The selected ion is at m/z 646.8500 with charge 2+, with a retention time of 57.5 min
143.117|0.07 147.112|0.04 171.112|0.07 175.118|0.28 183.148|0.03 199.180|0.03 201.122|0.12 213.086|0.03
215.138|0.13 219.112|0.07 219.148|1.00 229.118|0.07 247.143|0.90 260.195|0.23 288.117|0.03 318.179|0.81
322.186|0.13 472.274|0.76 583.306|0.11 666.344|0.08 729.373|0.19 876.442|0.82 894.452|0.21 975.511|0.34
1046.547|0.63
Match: VFAVFEQPDIK
Reliability: high
Close rivals: none
Mods: none | Theoretical neutral mass: 1291.6812 Da | Cleavages seen: 7 of 10 | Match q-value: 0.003
Annotated peaks:
a2 219.148
b2 247.143
y7 876.442
b3 318.179
y4 472.274
y9 1046.547
y8 975.511
y2 260.195
y6 729.373
int. DI-28 201.122
y5-17 583.306
int. AV-28 143.117
int. DI 229.118
int. AV 171.112
int. FA 219.112
y1 147.112
int. PD 213.086

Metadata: Conditions of this sample: organism: Homo sapiens; material: dental calculus (archaeological); extract: SP3 protein extraction, trypsin digest. Digested with trypsin. Data acquired on Q Exactive.